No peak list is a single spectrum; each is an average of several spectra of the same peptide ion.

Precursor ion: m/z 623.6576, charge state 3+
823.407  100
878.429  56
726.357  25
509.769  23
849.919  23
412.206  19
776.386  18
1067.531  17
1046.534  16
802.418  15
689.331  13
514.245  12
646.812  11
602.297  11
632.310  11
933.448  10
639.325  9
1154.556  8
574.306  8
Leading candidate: LGFFLHSPFPSSEIYK
Reliability: high, 99%
Calculated monoisotopic mass: 1867.9509 Da | Intensity explained: 79% | Bonds covered: 8 of 15
Assignments: y7²⁺ = 412.206, internal PSSEI = 514.245, y5 = 639.325, y6 = 726.357, y13²⁺ = 776.386, b7 = 802.418, y7 = 823.407, y14²⁺ = 849.919, y15²⁺ = 878.429, b9 = 1046.534, y9 = 1067.531, y10 = 1154.556

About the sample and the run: The sample under study is from Zea mays. Precursor fragmentation: CID.